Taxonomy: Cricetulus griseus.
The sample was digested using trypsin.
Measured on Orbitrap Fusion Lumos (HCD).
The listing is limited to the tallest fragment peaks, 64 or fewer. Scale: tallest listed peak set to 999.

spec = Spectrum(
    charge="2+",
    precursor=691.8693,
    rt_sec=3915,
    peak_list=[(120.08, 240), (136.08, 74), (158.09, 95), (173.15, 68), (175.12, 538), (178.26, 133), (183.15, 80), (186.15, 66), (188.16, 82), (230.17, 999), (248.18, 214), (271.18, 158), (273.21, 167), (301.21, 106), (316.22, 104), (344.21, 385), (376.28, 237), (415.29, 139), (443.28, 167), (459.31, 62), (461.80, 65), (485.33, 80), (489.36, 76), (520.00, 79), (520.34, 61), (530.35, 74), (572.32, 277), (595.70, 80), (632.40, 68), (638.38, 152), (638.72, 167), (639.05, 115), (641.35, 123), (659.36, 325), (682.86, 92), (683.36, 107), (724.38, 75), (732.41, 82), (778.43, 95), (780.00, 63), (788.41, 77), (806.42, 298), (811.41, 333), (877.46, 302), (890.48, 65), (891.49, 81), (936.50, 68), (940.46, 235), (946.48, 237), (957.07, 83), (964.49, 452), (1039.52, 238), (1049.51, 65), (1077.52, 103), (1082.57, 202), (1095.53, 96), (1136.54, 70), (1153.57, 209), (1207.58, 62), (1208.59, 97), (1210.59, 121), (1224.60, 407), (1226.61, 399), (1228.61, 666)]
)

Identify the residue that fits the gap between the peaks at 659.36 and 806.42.
Spacing 147.06 -> phenylalanine (F), residue mass 147.07.

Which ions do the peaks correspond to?
175.12 -> y1 +R, 724.38 -> y6, 811.41 -> y7 +S, 940.46 -> y8 +E, 1039.52 -> y9 +V, 344.21 -> b1 +[TMT6plex]-N, 443.28 -> b2 +V, 572.32 -> b3 +E, 659.36 -> b4 +S, 806.42 -> b5 +F, 877.46 -> b6 +A, 964.49 -> b7 +S, 1095.53 -> b8 +M, 158.09 -> y1-17, 271.18 -> y2-17, 641.35 -> b4-18, 788.41 -> b5-18, 946.48 -> b7-18, 1077.52 -> b8-18, 316.22 -> a1, 415.29 -> a2, 778.43 -> a5, 936.50 -> a7, 682.86 -> precursor-18^2, 683.36 -> precursor-17^2, 120.08 -> Imm-F, 230.17 -> intact tag

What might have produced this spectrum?
1. [TMT6plex]-NVESFASMLR (confidence 0.99)

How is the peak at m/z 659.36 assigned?
For m/z 659.36, the assignment is b4: the first 4 residues (NVES), charge 1+.

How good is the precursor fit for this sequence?
theoretical_mz=691.8686; error=+1.0 ppm.